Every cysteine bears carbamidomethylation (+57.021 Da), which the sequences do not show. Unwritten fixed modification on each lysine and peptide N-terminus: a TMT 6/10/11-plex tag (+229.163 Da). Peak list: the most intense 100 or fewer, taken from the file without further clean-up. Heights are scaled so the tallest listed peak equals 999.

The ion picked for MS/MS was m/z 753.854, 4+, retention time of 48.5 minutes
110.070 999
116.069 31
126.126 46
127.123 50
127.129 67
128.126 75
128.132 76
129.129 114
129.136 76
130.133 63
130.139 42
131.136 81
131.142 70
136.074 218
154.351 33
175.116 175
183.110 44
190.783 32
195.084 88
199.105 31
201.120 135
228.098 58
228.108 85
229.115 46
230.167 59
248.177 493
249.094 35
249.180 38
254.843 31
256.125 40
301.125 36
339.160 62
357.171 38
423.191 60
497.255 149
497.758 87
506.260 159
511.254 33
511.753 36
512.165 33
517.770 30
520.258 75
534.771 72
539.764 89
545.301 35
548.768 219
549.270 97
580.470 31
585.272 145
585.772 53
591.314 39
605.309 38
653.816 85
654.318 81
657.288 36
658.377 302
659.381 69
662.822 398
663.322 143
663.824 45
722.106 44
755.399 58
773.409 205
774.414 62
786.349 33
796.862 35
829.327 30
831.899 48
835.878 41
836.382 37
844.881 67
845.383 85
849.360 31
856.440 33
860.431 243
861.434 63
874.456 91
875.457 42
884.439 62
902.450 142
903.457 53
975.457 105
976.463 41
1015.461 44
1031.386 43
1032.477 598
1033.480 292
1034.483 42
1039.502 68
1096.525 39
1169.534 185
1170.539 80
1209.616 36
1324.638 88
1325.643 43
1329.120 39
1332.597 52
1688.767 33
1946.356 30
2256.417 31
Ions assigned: 175.116 [y1 +R], 658.377 [y5], 860.431 [y7 +SD], 975.457 [y8 +D], 1032.477 [y9 +G], 1169.534 [y10 +H], 585.272 [y10++], 1332.597 [y11 +Y], 1688.767 [y15], 844.881 [y15++], 773.409 [b5], 902.450 [b6 +E], 1039.502 [b7 +H], 520.258 [b7++], 1096.525 [b8 +G], 548.768 [b8++], 1209.616 [b9 +I], 605.309 [b9++], 1324.638 [b10 +D], 662.822 [b10++], 1015.461 [y9-NH3], 835.878 [y15-H2O++], 884.439 [b6-H2O], 511.254 [b7-H2O++], 539.764 [b8-H2O++], 653.816 [b10-H2O++], 831.899 [b14-H2O++], 874.456 [a6], 183.110 [int IS-H2O], 195.084 [int HG], 199.105 [int PT], 201.120 [int IS], 229.115 [int ID], 256.125 [int PTG], 301.125 [int YH], 357.171 [int DLQ], 423.191 [int HGID], 657.288 [int PTGTYH], 110.070 [imm H], 136.074 [imm Y], 230.167 [intact tag], 126.126 [reporter], 127.123 [reporter], 127.129 [reporter], 128.126 [reporter], 128.132 [reporter], 129.129 [reporter], 129.136 [reporter], 130.133 [reporter], 130.139 [reporter], 131.136 [reporter], 131.142 [reporter], 511.753 [b7-H2O++ M+1], 549.270 [b8++ M+1], 585.772 [y10++ M+1], 654.318 [b10-H2O++ M+1], 659.381 [y5 M+1], 663.322 [b10++ M+1], 663.824 [b10++ M+2], 774.414 [b5 M+1], 836.382 [y15-H2O++ M+1], 845.383 [y15++ M+1], 861.434 [y7 M+1], 875.457 [a6 M+1], 903.457 [b6 M+1], 976.463 [y8 M+1], 1033.480 [y9 M+1], 1034.483 [y9 M+2], 1170.539 [y10 M+1], 1325.643 [b10 M+1]
Best candidate: EVISDEHGIDPTGTYHGDSDLQLER 0.99
Mods: only the fixed ones; Elemental formula: C125[13C]4H199N34[15N]O48; Backbone bonds with an ion: 13 of 24; Termini: one end was not made by the enzyme

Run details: organism=Mus musculus. Sample details: run type: fraction series; material: striatum; mixed conditions: vehicle + L-dopa and sitagliptin + L-dopa; fraction: fraction 05. Peptides were produced with trypsin as the protease. MS/MS on Orbitrap Exploris 240, fragmentation by HCD.